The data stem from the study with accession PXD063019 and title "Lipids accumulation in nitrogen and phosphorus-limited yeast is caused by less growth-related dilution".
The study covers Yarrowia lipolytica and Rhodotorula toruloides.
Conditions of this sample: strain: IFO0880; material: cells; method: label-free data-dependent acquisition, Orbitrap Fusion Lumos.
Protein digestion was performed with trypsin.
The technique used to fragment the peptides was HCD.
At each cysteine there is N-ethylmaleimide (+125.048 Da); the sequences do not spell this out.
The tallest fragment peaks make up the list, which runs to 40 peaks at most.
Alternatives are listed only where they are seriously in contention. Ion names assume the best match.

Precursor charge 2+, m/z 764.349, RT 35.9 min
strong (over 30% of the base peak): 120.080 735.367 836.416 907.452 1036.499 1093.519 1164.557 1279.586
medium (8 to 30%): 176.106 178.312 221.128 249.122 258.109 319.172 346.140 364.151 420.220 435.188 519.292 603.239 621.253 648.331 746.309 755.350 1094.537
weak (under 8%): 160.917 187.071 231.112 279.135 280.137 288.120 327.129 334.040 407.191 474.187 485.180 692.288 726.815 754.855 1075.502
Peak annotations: 120.08 [F immonium] | 187.07 [DA internal] | 221.13 [a2+] | 231.11 [b2-H2O+] | 249.12 [b2+] | 258.11 [AGE internal] | 288.12 [TDA internal] | 319.17 [y3+] | 346.14 [b3-H2O+] | 364.15 [b3+] | 407.19 [a4+] | 420.22 [y4+] | 435.19 [b4+] | 519.29 [y5+] | 603.24 [b6-H2O+] | 621.25 [b6+] | 648.33 [y6+] | 692.29 [b7+] | 735.37 [y7+] | 755.35 [precursor-H2O++] | 836.42 [y8+] | 907.45 [y9+] | 1036.50 [y10+] | 1075.50 [y11-H2O+] | 1093.52 [y11+] | 1164.56 [y12+] | 1279.59 [y13+]
Likeliest peptide: FTDAGEATSEVTSGR
Confidence in the match: 0.99
Chemical formula: C62H98N18O27
Calculated monoisotopic mass: 1526.6849 Da
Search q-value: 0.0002
Residues the ladder does not order: F1-T2, S13-R15